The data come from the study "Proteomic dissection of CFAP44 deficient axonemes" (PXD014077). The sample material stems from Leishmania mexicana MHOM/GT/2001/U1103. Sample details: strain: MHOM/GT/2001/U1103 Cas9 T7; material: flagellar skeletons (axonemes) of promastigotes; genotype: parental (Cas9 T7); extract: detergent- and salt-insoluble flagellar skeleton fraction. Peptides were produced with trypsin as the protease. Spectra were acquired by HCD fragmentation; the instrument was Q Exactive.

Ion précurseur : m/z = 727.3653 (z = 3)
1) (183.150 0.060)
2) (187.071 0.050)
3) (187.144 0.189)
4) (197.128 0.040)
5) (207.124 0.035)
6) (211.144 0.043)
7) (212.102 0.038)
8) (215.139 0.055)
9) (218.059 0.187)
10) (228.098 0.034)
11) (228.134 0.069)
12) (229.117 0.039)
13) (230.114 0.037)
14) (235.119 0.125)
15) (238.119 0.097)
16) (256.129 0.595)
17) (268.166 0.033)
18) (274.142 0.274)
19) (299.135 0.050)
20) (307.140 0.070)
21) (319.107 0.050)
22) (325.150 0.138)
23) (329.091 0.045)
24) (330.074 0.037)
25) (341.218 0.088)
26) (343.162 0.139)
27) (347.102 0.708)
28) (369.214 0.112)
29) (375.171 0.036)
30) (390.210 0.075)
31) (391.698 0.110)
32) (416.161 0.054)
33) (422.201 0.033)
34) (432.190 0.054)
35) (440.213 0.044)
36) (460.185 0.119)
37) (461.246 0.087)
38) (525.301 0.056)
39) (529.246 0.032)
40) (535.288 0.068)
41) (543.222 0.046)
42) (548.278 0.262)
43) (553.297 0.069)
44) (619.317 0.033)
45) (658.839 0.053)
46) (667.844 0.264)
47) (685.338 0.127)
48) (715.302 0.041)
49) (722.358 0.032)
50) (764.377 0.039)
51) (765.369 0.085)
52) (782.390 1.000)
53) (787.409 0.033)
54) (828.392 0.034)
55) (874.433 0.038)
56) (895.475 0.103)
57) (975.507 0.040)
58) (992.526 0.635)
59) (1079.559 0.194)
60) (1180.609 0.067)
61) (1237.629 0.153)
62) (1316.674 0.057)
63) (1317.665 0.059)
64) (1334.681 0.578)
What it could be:
#1 TATIC[Carbamidomethyl]GELPGTSPLPHSAGASR 99%
Mods: carbamidomethylation on C5
Precursor error: +2.2 ppm
From protein: Soluble NSF attachment protein, SNAP family protein (LMXM_02_0310, E9AJJ4)
Protein positions: 428-449
Precursor neutral mass: 2179.074 Da
Explained peaks: 782.39 is y8, 347.10 is C[Carbamidomethyl]GE internal, 992.53 is y10, 256.13 is b3-H2O, 1334.68 is y14, 274.14 is b3, 667.84 is y14++, 548.28 is y6, 1079.56 is y11, 187.14 is TI-CO internal, 218.06 is C[Carbamidomethyl]G internal, 1237.63 is y13, 343.16 is PGTS internal, 685.34 is y7, 235.12 is PH internal, 460.19 is IC[Carbamidomethyl]GE internal, 369.21 is b4-H2O, 391.70 is y8++, 895.48 is y9, 461.25 is y5, 765.37 is y8-NH3, 390.21 is y4, 553.30 is PGTSPL internal, 1180.61 is y12, 183.15 is LP-CO internal, 1317.67 is y14-NH3, 1316.67 is y14-H2O, 215.14 is TI internal, 432.19 is TIC[Carbamidomethyl]G internal, 658.84 is y14-H2O++, 187.07 is GE internal, 329.09 is C[Carbamidomethyl]GE-H2O internal, 440.21 is PGTSP internal, 211.14 is LP internal, 715.30 is b7-H2O, 975.51 is y10-NH3, 197.13 is TI-H2O internal, 764.38 is y8-H2O, 375.17 is TIC[Carbamidomethyl] internal, 207.12 is PH-CO internal, 828.39 is b8-H2O, 619.32 is y13++, 268.17 is LPG internal, 529.25 is b5-H2O